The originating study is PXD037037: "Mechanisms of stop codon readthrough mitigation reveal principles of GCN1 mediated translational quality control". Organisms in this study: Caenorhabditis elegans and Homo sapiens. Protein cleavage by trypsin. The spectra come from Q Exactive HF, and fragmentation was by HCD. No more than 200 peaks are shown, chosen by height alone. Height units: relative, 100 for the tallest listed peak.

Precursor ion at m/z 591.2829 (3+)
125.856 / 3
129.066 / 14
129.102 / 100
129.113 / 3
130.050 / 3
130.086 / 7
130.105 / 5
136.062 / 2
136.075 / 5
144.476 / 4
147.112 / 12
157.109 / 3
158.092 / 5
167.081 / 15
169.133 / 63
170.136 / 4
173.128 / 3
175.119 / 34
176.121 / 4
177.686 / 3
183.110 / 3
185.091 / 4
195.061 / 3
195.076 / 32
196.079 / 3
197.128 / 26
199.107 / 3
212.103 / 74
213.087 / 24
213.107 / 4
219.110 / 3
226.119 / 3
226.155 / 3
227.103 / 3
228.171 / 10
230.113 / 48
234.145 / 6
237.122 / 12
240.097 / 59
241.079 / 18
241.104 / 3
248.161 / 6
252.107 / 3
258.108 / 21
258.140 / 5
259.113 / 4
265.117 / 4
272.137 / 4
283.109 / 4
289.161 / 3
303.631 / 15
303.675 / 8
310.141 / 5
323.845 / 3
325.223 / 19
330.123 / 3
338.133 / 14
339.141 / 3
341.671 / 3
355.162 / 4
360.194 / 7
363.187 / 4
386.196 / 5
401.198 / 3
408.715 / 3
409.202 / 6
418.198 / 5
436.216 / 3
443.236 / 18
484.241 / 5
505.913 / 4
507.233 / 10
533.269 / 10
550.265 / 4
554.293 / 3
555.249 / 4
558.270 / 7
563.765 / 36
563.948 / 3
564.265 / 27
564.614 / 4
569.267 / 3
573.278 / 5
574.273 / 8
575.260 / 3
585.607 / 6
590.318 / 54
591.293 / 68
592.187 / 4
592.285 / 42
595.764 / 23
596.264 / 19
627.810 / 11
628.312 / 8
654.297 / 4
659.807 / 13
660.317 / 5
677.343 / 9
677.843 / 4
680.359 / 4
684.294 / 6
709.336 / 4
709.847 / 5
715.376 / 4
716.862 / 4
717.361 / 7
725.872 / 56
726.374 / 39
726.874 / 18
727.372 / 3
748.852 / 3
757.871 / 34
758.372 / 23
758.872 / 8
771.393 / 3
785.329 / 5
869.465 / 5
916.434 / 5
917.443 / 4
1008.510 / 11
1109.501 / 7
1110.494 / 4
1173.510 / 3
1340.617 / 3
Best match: QEPVKPEEGRDM[Oxidation]ANR
Estimated confidence: 99%
Chemical formula: C71H118N24O27S
Calculated monoisotopic mass: 1770.8319 Da
Precursor mass error: -2.8 ppm
Bonds covered: 9 of 14
Species: Homo sapiens
Neutral mass: 1770.827 Da
Peak annotations: y1 at 175.119; y2 at 289.161; y3 at 360.194; y4 at 507.233; y7++ at 418.198; y10++ at 595.764; y11++ at 659.807; y13++ at 757.871; b2 at 258.108; b3 at 355.162; y1-H2O at 157.109; y1-NH3 at 158.092; y2-NH3 at 272.137; y4-CH4SO at 443.236; y7-CH4SO++ at 386.196; y10-CH4SO++ at 563.765; y11-CH4SO++ at 627.810; y13-CH4SO++ at 725.872; b2-H2O at 240.097; b2-NH3 at 241.079; b3-NH3 at 338.133; b4-H2O at 436.216; a2 at 230.113; parent-NH3+++ at 585.607; int PVK at 325.223; int KPEE at 484.241; int PEEGR at 569.267; int PVKPEE at 680.359; int PEEGRD at 684.294; immonium R at 129.113; y1 iso1 at 176.121; b2 iso1 at 259.113; y10-CH4SO++ iso1 at 564.265; y10++ iso1 at 596.264; y11-CH4SO++ iso1 at 628.312; y13-CH4SO++ iso1 at 726.374; y13-CH4SO++ iso2 at 726.874; y13-CH4SO++ iso3 at 727.372; y13++ iso1 at 758.372; y13++ iso2 at 758.872